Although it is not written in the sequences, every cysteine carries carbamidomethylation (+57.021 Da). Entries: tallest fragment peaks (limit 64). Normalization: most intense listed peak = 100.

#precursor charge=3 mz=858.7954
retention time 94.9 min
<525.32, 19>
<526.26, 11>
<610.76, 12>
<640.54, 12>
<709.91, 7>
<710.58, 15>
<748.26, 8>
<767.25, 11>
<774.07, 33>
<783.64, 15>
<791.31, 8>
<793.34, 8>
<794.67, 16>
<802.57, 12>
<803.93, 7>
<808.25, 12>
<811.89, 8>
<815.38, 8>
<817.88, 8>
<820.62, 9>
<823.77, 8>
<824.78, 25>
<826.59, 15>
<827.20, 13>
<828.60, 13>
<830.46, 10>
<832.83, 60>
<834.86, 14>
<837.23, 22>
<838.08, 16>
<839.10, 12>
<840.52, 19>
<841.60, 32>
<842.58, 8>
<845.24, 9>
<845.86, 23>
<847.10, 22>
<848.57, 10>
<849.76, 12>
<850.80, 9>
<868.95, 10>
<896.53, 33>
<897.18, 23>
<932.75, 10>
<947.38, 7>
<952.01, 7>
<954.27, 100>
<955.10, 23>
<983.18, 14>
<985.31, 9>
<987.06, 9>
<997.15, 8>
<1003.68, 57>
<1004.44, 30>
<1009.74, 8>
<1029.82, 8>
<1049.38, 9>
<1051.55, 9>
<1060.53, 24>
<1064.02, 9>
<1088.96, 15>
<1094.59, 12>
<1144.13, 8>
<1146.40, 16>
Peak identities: [(954.27, "y18²⁺"), (1003.68, "y19²⁺"), (774.07, "y14²⁺"), (896.53, "y17²⁺"), (824.78, "y15²⁺"), (840.52, "b9"), (1146.40, "y22²⁺"), (811.89, "b17²⁺")]
Proposed peptide: GLLDGLVN[Deamidated]GSTPMVGIPEPPRLQGR 85%
Formula: C112H188N32O35S; Monoisotopic mass: 2573.3636 Da; Matched intensity: 28%; Measured neutral mass: 2573.364 Da

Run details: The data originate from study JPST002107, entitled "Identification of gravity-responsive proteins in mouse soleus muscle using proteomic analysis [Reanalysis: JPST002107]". organism=Mus musculus. Conditions of this sample: strain: C57BL/6J; material: soleus muscle; treatment: hypergravity. Cleavage enzyme: trypsin. The data come from LTQ Orbitrap Elite. Fragment masses are of low resolution, good to about 0.5 m/z.